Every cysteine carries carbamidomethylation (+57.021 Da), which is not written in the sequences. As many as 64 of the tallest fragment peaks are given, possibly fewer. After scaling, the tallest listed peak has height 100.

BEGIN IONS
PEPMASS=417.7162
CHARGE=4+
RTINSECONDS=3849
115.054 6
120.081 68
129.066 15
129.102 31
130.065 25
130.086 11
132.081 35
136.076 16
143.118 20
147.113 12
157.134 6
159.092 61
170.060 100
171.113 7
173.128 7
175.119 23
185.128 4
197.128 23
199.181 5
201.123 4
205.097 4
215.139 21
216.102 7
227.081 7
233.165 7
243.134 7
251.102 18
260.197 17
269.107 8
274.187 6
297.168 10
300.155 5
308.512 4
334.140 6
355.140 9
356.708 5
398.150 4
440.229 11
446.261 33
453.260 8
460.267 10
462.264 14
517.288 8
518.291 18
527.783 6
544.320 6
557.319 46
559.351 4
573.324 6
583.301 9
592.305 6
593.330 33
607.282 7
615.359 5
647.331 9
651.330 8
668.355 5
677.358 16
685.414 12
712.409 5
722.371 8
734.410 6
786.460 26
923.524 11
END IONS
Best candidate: WGAGLEMHTKPWVR, secure
Modified residues: none
Calculated mass: 1666.8402 Da
Mass error: -2.7 ppm
Matched intensity: 28%
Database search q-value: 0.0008
Specificity: one end was not made by the enzyme
Order not fixed by the main ion series: W1-A3, G4-L5
Peak labels: 159.092 -> imm. W, 175.119 -> y1, 274.187 -> y2, 300.155 -> internal GLE, 308.512 -> y7+++, 398.150 -> internal EMH, 453.260 -> y7-H2O++, 460.267 -> y3, 462.264 -> y7++, 527.783 -> y8++, 557.319 -> y4, 583.301 -> y9-H2O++, 592.305 -> y9++, 668.355 -> y11-H2O++, 677.358 -> y11++, 685.414 -> y5, 786.460 -> y6, 923.524 -> y7

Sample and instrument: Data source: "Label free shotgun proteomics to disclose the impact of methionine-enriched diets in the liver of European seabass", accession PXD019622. Derived from Dicentrarchus labrax. Experimental condition: material: liver; time: 85 days of feeding. The digesting enzyme was trypsin. Acquired on Q Exactive.